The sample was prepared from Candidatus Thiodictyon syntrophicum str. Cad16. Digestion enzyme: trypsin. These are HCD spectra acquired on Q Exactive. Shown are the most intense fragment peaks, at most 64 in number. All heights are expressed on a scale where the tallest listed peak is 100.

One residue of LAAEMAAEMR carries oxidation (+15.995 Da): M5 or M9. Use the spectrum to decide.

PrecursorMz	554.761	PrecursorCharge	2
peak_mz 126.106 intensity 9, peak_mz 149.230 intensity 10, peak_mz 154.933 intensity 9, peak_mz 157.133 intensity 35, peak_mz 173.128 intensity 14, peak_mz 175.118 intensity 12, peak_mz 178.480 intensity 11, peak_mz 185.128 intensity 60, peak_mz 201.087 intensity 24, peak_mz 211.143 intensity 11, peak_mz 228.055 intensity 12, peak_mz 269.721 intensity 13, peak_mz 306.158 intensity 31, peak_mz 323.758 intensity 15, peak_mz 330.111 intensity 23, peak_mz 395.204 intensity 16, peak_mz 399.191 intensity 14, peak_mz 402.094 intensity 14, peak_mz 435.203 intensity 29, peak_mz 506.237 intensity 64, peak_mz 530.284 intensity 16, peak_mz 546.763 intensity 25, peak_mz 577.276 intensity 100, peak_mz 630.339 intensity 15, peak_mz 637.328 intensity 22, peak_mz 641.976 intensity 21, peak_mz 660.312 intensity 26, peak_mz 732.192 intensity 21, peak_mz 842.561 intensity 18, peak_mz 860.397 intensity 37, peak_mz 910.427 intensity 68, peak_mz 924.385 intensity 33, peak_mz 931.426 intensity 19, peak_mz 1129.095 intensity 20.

The fragment evidence, y2 at 306.158, y4 at 506.237 and y5 at 577.276, agrees with M5 but not with M9. So it is M5: LAAEM(ox)AAEMR.

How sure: near certain, 99%
Ions assigned:
157.133,a2
175.118,y1
185.128,b2
201.087,AE internal
306.158,y2
435.203,y3
506.237,y4
577.276,y5
660.312,y6-CH4SO
924.385,y8
931.426,y9-CH4SO